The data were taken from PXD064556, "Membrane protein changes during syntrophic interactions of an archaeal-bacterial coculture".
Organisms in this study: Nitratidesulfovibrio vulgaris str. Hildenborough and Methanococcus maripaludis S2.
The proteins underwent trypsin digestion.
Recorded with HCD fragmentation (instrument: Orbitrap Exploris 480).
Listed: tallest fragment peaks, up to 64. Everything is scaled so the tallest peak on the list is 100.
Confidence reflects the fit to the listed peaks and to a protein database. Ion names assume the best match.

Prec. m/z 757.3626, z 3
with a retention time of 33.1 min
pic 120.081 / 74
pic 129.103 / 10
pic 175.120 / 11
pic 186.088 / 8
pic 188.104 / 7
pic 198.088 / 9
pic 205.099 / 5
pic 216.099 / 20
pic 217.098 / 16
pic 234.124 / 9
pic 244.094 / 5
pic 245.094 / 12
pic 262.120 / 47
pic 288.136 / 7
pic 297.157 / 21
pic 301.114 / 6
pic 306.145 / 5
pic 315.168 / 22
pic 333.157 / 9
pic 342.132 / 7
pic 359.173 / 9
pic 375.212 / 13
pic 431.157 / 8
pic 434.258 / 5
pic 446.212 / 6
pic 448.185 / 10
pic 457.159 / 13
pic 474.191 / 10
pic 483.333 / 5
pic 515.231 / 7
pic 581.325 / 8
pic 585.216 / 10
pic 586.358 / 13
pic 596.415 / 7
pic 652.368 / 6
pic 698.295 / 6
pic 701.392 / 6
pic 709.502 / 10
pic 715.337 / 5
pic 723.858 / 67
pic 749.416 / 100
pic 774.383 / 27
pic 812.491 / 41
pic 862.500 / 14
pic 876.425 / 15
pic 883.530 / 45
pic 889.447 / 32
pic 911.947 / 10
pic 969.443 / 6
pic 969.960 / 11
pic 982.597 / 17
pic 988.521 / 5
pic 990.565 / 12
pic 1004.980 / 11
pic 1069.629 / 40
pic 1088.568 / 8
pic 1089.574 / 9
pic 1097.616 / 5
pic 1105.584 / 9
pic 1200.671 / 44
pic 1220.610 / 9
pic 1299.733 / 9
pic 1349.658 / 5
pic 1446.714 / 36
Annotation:
120.081,imm F
175.120,y1
186.088,NA internal
205.099,GF internal
234.124,a2
244.094,DQ internal
245.094,b2-NH3
262.120,b2
288.136,GFT-H2O internal
301.114,NAD internal
306.145,GFT internal
333.157,b3
342.132,PED internal
375.212,y6++
431.157,b4-NH3
434.258,y3
448.185,b4
457.159,PEDD internal
581.325,y4
585.216,PEDDQ internal
652.368,y5
723.858,y12++
749.416,y6
774.383,y13++
862.500,y7
876.425,y15++
911.947,y16++
990.565,y8
1004.980,y18++
1088.568,y9-NH3
1089.574,y9-NH3 isotope
1105.584,y9
1220.610,y10
1349.658,y11
1446.714,y12
Proposed peptide: FNADAGFTPEDDQLPAFMKR (prob. 0.99)
Modifications: none
Molecular formula: C101H148N26O32S
Theoretical neutral mass: 2269.0474 Da
Matched intensity: 58%
Bond coverage: 16 of 19
Source protein: Aldehyde:ferredoxin oxidoreductase, tungsten-containing (aor, Q72CV4)
Position in protein: 535-554
Species: Nitratidesulfovibrio vulgaris
Precursor neutral mass: 2269.066 Da
Residues the ladder does not order: F1-N2, G6-F7, M18-K19
Probably co-isolated: NTVMSVAPAVIDAVK, 2+, precursor 757.92. Ions: b2 216.099, b3 315.168, b4 446.212, y8 812.491, y9 883.530, y10 982.597, y11 1069.629, y12 1200.671, y13 1299.733